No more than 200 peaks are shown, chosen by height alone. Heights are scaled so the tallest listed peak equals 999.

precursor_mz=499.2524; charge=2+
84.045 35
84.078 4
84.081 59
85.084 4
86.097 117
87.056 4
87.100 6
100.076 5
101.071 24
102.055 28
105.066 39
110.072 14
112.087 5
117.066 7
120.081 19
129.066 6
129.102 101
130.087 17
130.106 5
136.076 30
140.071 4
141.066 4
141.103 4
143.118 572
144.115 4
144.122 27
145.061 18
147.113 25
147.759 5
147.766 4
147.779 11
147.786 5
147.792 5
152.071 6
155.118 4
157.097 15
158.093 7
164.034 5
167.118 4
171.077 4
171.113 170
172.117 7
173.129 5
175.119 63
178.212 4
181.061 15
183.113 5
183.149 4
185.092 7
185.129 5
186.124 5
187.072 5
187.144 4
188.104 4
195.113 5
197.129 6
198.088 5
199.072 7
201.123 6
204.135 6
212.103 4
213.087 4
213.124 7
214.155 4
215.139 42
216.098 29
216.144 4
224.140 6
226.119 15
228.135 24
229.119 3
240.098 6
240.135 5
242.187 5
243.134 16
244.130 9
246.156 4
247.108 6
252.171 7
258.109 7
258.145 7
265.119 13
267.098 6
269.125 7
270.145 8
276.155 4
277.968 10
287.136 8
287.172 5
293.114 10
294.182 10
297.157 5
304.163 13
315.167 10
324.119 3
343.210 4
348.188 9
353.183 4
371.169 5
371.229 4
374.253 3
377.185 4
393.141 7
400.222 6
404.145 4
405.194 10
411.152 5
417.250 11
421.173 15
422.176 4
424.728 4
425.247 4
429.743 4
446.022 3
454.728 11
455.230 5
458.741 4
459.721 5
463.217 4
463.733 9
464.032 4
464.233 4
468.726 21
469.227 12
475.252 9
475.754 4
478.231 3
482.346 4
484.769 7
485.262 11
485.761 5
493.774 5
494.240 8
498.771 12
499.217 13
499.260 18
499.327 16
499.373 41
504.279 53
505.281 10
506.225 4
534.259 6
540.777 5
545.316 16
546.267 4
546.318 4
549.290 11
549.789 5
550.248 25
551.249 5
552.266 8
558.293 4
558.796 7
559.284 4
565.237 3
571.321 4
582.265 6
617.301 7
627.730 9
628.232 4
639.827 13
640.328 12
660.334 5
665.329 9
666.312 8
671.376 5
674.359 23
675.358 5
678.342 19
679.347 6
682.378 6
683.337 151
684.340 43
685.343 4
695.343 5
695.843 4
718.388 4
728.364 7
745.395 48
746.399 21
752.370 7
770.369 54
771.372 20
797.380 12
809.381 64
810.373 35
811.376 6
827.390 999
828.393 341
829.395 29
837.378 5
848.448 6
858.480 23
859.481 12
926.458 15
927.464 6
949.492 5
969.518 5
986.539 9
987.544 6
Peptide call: no reliable match
Measured neutral mass: 996.490 Da

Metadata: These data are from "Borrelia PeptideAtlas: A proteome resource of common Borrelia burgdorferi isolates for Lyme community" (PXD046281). The sample was taken from Borreliella burgdorferi. Conditions of this sample: run type: fraction series; strain: B31-5A4; extract: total proteome, high pH reversed-phase fractionation; fraction: fraction 11.